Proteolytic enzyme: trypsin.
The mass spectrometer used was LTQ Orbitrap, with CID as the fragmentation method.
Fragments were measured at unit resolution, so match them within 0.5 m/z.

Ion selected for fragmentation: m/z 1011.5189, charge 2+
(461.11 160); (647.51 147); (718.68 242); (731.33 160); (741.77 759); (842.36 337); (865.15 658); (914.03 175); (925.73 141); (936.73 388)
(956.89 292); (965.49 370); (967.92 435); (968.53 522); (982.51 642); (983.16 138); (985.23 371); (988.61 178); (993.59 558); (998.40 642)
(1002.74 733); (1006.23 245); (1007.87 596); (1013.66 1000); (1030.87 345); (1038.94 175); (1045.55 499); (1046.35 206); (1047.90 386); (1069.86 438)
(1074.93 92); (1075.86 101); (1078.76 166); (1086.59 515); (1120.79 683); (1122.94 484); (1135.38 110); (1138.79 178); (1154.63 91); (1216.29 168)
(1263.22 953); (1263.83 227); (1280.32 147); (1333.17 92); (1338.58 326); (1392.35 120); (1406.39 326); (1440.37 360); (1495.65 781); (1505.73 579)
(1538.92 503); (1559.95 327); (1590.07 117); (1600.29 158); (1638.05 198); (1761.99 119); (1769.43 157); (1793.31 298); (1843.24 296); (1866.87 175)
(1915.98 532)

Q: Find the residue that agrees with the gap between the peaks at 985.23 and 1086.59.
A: The gap equals 101.36 and corresponds to threonine (T), which has a residue mass of 101.05.

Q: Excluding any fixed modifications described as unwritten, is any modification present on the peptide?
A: Nope.

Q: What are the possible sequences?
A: GTQTEKNILTAFAGESQAR - firm, 99%

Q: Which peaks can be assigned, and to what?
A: 461.11: y4; 865.15: y8; 1263.22: y12; 1505.73: y14; 983.16: y18 2+; 985.23: b9; 1086.59: b10; 731.33: a7; 1002.74: precursor-H2O 2+

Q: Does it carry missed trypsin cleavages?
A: 1 skipped, after K6.

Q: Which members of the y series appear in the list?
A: y4, y8, y12, y14 and y18.

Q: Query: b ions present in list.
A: b9 and b10.

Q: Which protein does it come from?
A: Rubrerythrin family protein (Defa_19030, A0ABQ0E9H8), residues 6 to 24.